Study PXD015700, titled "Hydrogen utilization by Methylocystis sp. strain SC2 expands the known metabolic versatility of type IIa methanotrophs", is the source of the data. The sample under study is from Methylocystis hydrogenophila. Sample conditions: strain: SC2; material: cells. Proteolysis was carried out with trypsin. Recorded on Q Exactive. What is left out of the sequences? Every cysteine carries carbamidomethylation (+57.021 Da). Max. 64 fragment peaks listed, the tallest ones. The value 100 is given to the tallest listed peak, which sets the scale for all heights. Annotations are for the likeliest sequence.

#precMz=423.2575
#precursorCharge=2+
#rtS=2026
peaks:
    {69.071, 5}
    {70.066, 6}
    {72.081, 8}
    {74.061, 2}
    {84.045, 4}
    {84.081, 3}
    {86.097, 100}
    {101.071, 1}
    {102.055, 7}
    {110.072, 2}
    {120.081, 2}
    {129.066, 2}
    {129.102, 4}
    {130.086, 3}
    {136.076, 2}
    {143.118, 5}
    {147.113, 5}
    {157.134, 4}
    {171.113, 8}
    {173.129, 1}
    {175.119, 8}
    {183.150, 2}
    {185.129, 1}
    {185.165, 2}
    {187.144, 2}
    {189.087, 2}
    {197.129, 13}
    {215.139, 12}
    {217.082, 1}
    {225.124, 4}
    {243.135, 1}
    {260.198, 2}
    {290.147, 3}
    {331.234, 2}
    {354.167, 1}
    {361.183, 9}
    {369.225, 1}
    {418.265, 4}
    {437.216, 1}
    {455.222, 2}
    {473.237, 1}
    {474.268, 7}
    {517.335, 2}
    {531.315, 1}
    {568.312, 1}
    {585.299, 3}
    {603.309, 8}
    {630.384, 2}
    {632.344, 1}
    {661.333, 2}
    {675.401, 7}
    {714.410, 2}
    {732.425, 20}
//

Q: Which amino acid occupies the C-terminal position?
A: The residue is lysine (K).

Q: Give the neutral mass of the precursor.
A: M = (m/z − 1.00728) × 2 = 844.500 Da.

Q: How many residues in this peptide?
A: The peptide has 9 residues.

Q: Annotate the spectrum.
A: 72.081: imm. V; 74.061: imm. T; 84.081: imm. K-NH3; 86.097: imm. L/I; 129.102: y1-H2O; 130.086: y1-NH3; 143.118: a2; 147.113: y1; 157.134: internal AL-CO; 171.113: b2; 185.129: internal AL; 260.198: y2; 331.234: y3; 418.265: y4; 517.335: y5; 568.312: b7-H2O; 675.401: y7; 714.410: y8-H2O; 732.425: y8

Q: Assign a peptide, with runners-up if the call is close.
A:
  IGGTVSALK (high)